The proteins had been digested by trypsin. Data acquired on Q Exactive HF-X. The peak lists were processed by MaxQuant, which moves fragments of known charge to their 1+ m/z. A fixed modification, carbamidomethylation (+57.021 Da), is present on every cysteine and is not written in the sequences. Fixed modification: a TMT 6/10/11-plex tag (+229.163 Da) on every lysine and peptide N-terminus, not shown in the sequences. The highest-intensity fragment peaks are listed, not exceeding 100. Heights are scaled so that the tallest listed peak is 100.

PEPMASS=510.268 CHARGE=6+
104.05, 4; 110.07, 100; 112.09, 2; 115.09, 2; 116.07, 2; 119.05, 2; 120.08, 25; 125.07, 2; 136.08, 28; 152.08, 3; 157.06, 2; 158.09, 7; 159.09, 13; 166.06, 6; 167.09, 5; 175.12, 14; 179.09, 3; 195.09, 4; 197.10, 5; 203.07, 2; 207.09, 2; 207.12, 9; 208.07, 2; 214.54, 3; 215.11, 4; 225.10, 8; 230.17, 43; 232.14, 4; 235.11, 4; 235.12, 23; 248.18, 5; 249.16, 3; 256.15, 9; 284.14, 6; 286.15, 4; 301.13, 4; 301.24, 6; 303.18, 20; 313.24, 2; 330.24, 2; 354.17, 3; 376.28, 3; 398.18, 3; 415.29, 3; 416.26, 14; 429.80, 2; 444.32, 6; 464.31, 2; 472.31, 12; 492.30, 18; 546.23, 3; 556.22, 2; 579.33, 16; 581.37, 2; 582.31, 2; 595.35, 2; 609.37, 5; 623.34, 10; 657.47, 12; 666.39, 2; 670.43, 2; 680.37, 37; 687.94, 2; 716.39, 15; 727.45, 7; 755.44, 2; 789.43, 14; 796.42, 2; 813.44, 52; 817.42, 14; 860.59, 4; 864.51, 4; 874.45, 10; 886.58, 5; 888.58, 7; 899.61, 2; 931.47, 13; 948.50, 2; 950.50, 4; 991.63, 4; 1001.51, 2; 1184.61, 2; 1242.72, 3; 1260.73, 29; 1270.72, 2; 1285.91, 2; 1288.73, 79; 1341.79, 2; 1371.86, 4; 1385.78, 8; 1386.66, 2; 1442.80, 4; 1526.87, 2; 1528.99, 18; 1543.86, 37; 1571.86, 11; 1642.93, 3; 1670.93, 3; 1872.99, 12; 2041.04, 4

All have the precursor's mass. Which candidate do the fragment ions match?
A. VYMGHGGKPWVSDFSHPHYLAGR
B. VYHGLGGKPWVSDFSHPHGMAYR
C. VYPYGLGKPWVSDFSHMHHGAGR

Answer: A, VYMGHGGKPWVSDFSHPHYLAGR. How many b and y ions match? 21 for A, 2 for B and 4 for C.

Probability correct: 99%
Assigned peaks: y1 175.12 | y2 232.14 | y3 303.18 | y4 416.26 | y5 579.33 | y6 716.39 | y7 813.44 | y8 950.50 | y10 1184.61 | y12 1386.66 | b2 492.30 | b3 623.34 | b4 680.37 | b5 817.42 | b6 874.45 | b7 931.47 | b8 1288.73 | b9 1385.78 | b10 1571.86 | b11 1670.93 | b13 1872.99 | y1-NH3 158.09 | y2-NH3 215.11 | y3-NH3 286.15 | y7-NH3 796.42 | b8-H2O 1270.72 | a1 301.24 | a2 464.31 | a3 595.35 | a5 789.43 | a8 1260.73 | a10 1543.86 | a11 1642.93 | internal GH-CO 167.09 | internal GH 195.09 | internal SH-CO 197.10 | internal SD 203.07 | internal SH-H2O 207.09 | internal HP-CO 207.12 | internal SH 225.10 | internal FS 235.11 | internal HP 235.12 | internal PW-CO 256.15 | internal PW 284.14 | internal HY 301.13 | internal PHY 398.18 | internal GK 415.29 | internal GGK 472.31 | internal PHYLA 582.31 | internal HGGK 609.37 | imm M 104.05 | imm H 110.07 | imm R-NH3 112.09 | imm F 120.08 | imm Y 136.08 | imm W 159.09 | tag ion 230.17